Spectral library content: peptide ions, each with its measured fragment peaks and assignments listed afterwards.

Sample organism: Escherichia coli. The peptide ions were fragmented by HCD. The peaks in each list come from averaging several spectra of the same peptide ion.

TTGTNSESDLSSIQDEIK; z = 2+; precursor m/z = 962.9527
(1339.694,10000);
(919.473,9785) y8;
(632.326,8936) y5;
(130.086,8721) y1-NH3;
(242.114,8350) b3-H2O;
(175.108,7964) a2;
(203.103,7427) b2;
(147.113,7300) y1;
(1234.617,6890) y11;
(504.269,6689) y4;
(185.092,5874) b2-H2O;
(832.442,5762) y7;
(373.136,5225) int QDE;
(165.070,4983);
(260.197,4844) y2;
(276.101,4460);
(615.302,4075) y5-NH3;
(1032.561,4001) y9;
(244.093,3770) int QD;
(394.178,3618);
(955.528,3606);
(247.145,3506);
(745.411,3494) y6;
(260.124,3362) b3;
(371.229,3235) y3-H2O;
(1147.589,3223) y10;
(389.239,3186) y3;
(129.102,3140) y1-H2O;
(216.098,3025) int TN;
(614.315,3020) y5-H2O;
(1450.694,2986) y13;
(120.081,2979);
(175.120,2847);
(215.139,2805) int EI-CO;
(932.415,2756);
(1403.701,2710);
(817.363,2590);
(202.083,2566) int NS;
(343.163,2490) b4-H2O;
(627.357,2489);
(141.066,2434);
(527.208,2415);
(1171.603,2375);
(131.082,2374);
(198.088,2365) int TN-H2O;
(255.110,2361) int GTN-H2O;
(219.151,2329);
(883.881,2327);
(411.209,2317);
(357.178,2260) int IQD;
(423.173,2247);
(295.110,2235);
(385.172,2230);
(171.077,2200);
(514.217,2180);
(273.120,2141) int GTN;
(243.135,2126) int EI;
(573.255,2125);
(1363.670,2124) y12;
(157.098,2117);
(101.071,2098) imm(Q);
(214.087,2094);
(1242.660,2018);
(1451.716,1973) y13 iso1;
(342.139,1968);
(401.132,1965);
(931.922,1938);
(660.285,1925);
(1084.584,1912);
(440.178,1904);
(414.164,1869);
(313.113,1823) int NSE-H2O;
(102.055,1815) imm(E);
(471.180,1770);
(270.145,1726);
(601.251,1686);
(881.936,1678);
(361.173,1677) b4;
(419.146,1642) int SESD;
(443.237,1638);
(331.126,1635) int NSE;
(245.077,1609) int DE;
(199.072,1584);
(242.152,1575) int IQ;
(691.362,1561);
(514.275,1538);
(509.204,1536);
(444.208,1526) int SIQD;
(329.185,1521) int SIQ;
(578.274,1520);
(457.205,1481) b5-H2O;
(583.236,1454);
(931.433,1393);
(259.094,1389);
(136.076,1388);
(526.229,1376);
(426.163,1375);
(430.193,1370);
(212.104,1338);
(184.072,1323) int NS-H2O
ID confidence: secure, 99%

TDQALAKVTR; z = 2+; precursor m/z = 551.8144
(574.368,10000) y5;
(129.102,9143);
(687.451,8767) y6;
(303.444,8752);
(758.492,8331) y7;
(435.266,7858) y8-NH3²⁺;
(175.119,6440) y1;
(136.076,6115);
(310.176,5960);
(101.071,5801) imm(Q);
(147.113,5384);
(243.109,5159);
(443.776,5148) y8²⁺;
(110.072,4782);
(545.290,4675);
(345.140,4376) b3;
(545.621,4324);
(367.196,4058);
(272.171,3948);
(434.772,3911) y8-H2O²⁺;
(416.177,3792) b4;
(503.329,3770) y4;
(535.250,3678);
(130.086,3613);
(681.348,3403);
(501.291,3194) y9²⁺;
(217.082,3148) b2;
(886.544,3143) y8;
(178.053,3133);
(543.774,2862);
(699.354,2699);
(629.347,2594);
(189.087,2489) a2;
(375.235,2266) y3;
(613.291,2164);
(210.025,2027);
(377.218,2007);
(242.150,1977);
(276.166,1968) y2;
(171.077,1827);
(155.081,1735);
(212.103,1634);
(129.066,1382);
(226.119,1186)
ID confidence: secure, 99%

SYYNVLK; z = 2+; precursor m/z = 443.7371
(223.108,10000) a2;
(86.097,6406) imm(L/I);
(70.066,4785);
(136.076,3669) imm(Y);
(278.114,2487);
(88.040,2163);
(129.103,2079) y1-H2O;
(636.373,2079) y5;
(72.082,2053) imm(V);
(377.183,1931) int YNV;
(120.081,1880);
(429.246,1830);
(147.113,1715) y1;
(84.081,1547) imm(K-NH3);
(260.197,1511) y2;
(110.072,1500);
(399.730,1170);
(199.181,953);
(130.087,940) y1-NH3;
(178.087,892);
(87.056,887) imm(N);
(226.119,842);
(244.166,837);
(271.145,736);
(204.135,697);
(537.323,673);
(337.694,659);
(528.314,621);
(434.731,609) precursor-H2O²⁺;
(313.155,585);
(175.120,574);
(473.309,574) y4;
(251.102,564) b2;
(330.188,552);
(674.383,544);
(659.382,540);
(341.149,518);
(424.238,517);
(423.236,511);
(359.266,474) y3;
(394.208,472);
(201.124,471);
(267.116,470);
(538.300,461);
(185.165,444);
(400.225,417) y6²⁺;
(115.087,410);
(84.045,400);
(536.321,376);
(186.124,376);
(212.103,368);
(411.234,365);
(214.119,357);
(299.140,356);
(227.177,346);
(195.076,343);
(70.030,342);
(412.225,321);
(74.061,320);
(673.375,314);
(370.214,305);
(283.140,303);
(167.081,301);
(358.176,298);
(116.071,295);
(386.203,284);
(788.423,277);
(394.717,267);
(591.329,264);
(169.134,263);
(203.119,261);
(377.692,261);
(658.380,260);
(101.072,253);
(242.186,250) y2-H2O;
(332.195,243);
(102.055,231);
(368.685,230);
(316.168,227);
(185.129,219);
(215.141,213);
(173.129,212);
(251.148,207);
(738.360,205);
(327.204,203) int NVL;
(252.109,201) b2 iso1;
(197.129,199);
(183.150,199);
(184.109,192);
(234.124,192);
(171.113,191);
(342.686,190);
(326.197,189);
(342.220,188);
(217.098,188);
(187.144,183);
(213.160,177);
(546.301,177);
(104.053,176);
(143.118,176)
ID confidence: secure, 99%

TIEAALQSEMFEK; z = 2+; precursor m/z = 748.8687
(187.144,10000) a2;
(272.124,3298) int EAA;
(215.139,3069) b2;
(1282.601,2502) y11;
(1011.482,2008) y8;
(770.342,1963) y6;
(899.411,1666);
(1082.521,1666) y9;
(357.214,1658);
(1153.557,1475) y10;
(898.399,1385) y7;
(638.314,1218);
(344.182,1166) b3;
(1111.583,1119);
(423.225,1104) y3;
(881.379,1049) y7-NH3;
(554.264,991) y4;
(286.141,857);
(147.113,845) y1;
(468.246,757) b5-H2O;
(201.124,743);
(415.219,695) b4;
(185.165,690);
(740.844,676);
(258.146,580) y2-H2O;
(683.315,578);
(213.161,559);
(129.103,551) y1-H2O;
(753.364,547);
(175.120,512);
(136.076,505);
(726.302,485);
(326.172,482) b3-H2O;
(339.204,482);
(120.081,479) imm(F);
(355.162,469);
(880.388,455) y7-H2O;
(486.258,453) b5;
(201.088,437) int EA;
(1264.595,429) y11-H2O;
(130.087,412) y1-NH3;
(276.155,403) y2;
(739.799,390);
(199.181,390);
(197.129,374) b2-H2O;
(367.198,346);
(142.123,346);
(244.130,345);
(199.145,341);
(216.099,338) int QS;
(242.150,332) int LQ;
(243.135,326) int IE;
(159.092,317);
(143.118,313);
(229.118,296);
(183.150,296);
(717.287,295);
(211.145,293);
(397.208,292) b4-H2O;
(508.185,290);
(684.309,288);
(173.092,264) int EA-CO;
(226.119,257);
(711.305,254);
(677.278,241);
(169.134,240);
(185.129,228) int AL;
(348.123,224) int SEM;
(157.134,219) int AL-CO;
(693.309,218);
(729.338,217);
(702.777,213);
(314.171,211) int IEA;
(302.134,209);
(805.496,199);
(187.112,197);
(227.176,191);
(732.332,188);
(183.077,183) int EA-H2O;
(513.267,180);
(254.114,176) int EAA-H2O;
(606.224,175);
(277.119,174) int FE;
(240.134,172);
(617.327,172);
(624.237,172);
(268.167,168);
(155.082,162);
(459.157,154);
(313.189,142) int ALQ
ID confidence: secure, 99%